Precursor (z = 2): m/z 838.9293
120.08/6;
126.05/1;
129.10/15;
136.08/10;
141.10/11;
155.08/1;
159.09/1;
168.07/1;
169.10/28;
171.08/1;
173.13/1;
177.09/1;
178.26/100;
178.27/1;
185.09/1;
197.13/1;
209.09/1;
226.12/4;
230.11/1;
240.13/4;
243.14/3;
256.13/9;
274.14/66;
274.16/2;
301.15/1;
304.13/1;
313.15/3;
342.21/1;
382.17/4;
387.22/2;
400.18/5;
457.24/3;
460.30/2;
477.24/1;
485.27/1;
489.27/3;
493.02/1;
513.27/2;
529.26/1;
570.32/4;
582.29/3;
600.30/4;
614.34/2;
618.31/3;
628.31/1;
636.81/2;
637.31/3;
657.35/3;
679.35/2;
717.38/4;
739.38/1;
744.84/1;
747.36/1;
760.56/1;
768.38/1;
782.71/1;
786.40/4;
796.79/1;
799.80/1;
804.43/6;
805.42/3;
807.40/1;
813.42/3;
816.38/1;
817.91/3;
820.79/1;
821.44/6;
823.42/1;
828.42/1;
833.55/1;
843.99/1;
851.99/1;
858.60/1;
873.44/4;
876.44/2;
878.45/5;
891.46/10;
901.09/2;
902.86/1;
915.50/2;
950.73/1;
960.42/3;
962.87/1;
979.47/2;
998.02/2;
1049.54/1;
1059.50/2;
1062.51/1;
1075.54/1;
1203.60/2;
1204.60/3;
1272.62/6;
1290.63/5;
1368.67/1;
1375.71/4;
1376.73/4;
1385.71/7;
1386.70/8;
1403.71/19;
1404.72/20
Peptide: NKVDLSFSPSQSLPAS [0.99]
Formula: C73H117N19O26
Error: +1.4 ppm
Matched intensity: 43%
Bonds covered: 12 of 15
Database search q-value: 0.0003
Protein: Alpha-2-macroglobulin (A2M, P01023)
Taxon: Homo sapiens
Fragment matches: y(3) (274.14), b(13) isotope (1404.72), b(13) (1403.71), b(8) (891.46), y(3)-H2O (256.13), b(13)-NH3 (1386.70), b(13)-H2O (1385.71), b(7) (804.43), Imm-F (120.08), b(12)-H2O (1272.62), b(12) (1290.63), SPSQ internal (400.18), b(5) (570.32), a(13) isotope (1376.73), y(8) (786.40), a(13) (1375.71), b(2)-NH3 (226.12), PSQ internal (313.15), b(6) (657.35), b(2) (243.14), b(4) (457.24), b(11) (1203.60), b(12)-H2O 2+ (636.81), PSQSL internal (513.27), y(4) (387.22), b(10) (1075.54), b(3) (342.21), y(2) (177.09), y(8)-H2O (768.38)

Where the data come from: Biological source: Homo sapiens. Sample conditions: material: brain tumor tissue; clinical group: medulloblastoma; extract: HLA class II immunoprecipitation (Tü39 and L243). Undigested sample; no protease applied. Instrument used: Orbitrap Fusion Lumos. Fragmentation used: HCD.